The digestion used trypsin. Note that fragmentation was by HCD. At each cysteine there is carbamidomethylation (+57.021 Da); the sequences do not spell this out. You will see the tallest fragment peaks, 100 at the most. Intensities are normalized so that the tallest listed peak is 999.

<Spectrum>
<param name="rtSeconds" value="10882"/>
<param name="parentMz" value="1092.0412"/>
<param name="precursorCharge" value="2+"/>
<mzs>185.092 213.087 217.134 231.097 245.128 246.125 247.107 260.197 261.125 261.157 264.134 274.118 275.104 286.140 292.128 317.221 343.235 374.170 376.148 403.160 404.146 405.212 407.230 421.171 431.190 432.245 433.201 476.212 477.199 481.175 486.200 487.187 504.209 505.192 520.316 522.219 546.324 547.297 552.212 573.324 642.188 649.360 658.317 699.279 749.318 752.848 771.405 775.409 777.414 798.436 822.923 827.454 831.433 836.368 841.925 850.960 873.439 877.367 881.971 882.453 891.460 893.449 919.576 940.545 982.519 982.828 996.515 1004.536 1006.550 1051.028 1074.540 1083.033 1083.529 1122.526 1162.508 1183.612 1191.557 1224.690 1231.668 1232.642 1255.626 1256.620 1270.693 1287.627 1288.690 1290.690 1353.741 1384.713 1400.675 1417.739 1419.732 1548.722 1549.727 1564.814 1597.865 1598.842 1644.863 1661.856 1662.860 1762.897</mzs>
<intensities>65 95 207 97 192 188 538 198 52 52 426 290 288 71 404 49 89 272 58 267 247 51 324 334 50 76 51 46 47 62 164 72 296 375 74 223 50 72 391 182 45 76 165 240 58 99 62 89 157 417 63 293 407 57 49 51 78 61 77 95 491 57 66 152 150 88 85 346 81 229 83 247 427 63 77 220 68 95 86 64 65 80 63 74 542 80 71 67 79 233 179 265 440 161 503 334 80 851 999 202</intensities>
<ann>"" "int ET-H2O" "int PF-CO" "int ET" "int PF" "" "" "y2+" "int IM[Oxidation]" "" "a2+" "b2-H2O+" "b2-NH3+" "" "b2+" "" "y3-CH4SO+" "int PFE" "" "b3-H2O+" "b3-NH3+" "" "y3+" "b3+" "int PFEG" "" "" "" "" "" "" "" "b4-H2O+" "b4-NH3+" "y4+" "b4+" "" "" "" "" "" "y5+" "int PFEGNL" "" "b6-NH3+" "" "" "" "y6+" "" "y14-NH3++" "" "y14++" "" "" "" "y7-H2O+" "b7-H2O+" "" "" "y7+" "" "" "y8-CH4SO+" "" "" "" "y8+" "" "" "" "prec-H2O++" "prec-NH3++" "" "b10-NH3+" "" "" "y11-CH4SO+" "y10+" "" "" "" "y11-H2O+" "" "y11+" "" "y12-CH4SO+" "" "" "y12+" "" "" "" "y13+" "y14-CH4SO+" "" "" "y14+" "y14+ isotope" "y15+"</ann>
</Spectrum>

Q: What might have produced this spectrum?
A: QYETPFEGNLINQEIM[Oxidation]LK (very high, 99%)

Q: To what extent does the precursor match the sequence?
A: Theoretical m/z 1092.0381; mass error +2.9 ppm.

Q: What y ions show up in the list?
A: y2, y3, y4, y5, y6, y7, y8, y10, y11, y12, y13, y14 and y15.

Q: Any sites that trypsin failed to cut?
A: None present.

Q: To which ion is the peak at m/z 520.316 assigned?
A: The peak at m/z 520.316 belongs to y4+, i.e. the last 4 residues (IMLK), charge 1+.